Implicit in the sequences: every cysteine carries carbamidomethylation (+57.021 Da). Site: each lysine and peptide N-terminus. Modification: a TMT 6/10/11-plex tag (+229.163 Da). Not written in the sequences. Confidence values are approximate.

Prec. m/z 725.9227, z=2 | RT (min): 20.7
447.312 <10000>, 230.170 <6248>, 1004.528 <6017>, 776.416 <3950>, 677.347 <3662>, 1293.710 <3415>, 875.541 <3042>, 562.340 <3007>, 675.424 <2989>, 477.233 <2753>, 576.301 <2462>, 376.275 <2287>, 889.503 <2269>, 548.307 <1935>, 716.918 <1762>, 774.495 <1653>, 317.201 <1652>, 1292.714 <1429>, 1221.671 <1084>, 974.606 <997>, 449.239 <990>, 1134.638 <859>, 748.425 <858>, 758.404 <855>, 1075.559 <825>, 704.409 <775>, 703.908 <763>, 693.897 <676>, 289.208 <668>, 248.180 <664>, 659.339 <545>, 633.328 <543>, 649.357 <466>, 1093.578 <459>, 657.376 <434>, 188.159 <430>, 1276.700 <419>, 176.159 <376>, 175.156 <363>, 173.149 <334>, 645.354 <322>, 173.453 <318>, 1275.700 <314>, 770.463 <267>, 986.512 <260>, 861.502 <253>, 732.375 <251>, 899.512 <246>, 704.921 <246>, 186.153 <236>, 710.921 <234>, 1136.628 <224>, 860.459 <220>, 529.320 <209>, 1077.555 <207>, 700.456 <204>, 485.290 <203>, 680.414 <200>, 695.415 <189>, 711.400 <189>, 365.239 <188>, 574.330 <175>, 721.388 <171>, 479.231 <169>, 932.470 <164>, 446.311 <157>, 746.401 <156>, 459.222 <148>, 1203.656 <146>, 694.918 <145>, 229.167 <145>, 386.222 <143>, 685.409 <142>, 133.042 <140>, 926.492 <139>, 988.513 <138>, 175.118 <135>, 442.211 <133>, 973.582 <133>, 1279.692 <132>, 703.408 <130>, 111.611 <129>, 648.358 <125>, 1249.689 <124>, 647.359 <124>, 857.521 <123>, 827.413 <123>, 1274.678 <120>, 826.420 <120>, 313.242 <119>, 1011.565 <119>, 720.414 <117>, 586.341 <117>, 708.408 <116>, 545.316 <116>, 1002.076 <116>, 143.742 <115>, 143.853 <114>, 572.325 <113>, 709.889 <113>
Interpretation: SCVTVIDAK, 0.99
Molecular formula: C57[13C]8H113N13[15N]2O19S
Theoretical neutral mass: 1449.8267 Da
Mass error: +2.9 ppm
Matched intensity: 75%
Cleavages seen: 8 of 8
Precursor neutral mass: 1449.831 Da
Order not fixed by the main ion series: none
Peak annotations: immonium C(cam) (133.042); tag ion (230.170); a1 (289.208); b1 (317.201); y1 (376.275); y2 (447.312); a2 (449.239); b2-H2O (459.222); b2 (477.233); y3-NH3 (545.316); a3 (548.307); y3 (562.340); b3 (576.301); a4 (649.357); b4-H2O (659.339); y4 (675.424); b4 (677.347); p-H2O++ (716.918); a5 (748.425); b5-H2O (758.404); y5 (774.495); b5 (776.416); y6-H2O (857.521); a6 (861.502); y6 (875.541); b6 (889.503); y7 (974.606); b7-H2O (986.512); b7 (1004.528); b8 (1075.559); y8 (1134.638)

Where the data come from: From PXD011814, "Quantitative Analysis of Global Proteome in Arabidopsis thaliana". The sample was obtained from Arabidopsis thaliana. Liquid nitrogen grinding, urea lysis, TCA precipitation, trypsin digestion, TMT 6-plex labelling, high pH RP-HPLC into 18 fractions, nanoLC-MS/MS on Q Exactive with EASY-nLC 1000. Conditions of this sample: material: seedling. Protein digestion was performed with trypsin. Precursors were fragmented using HCD; instrument: Q Exactive.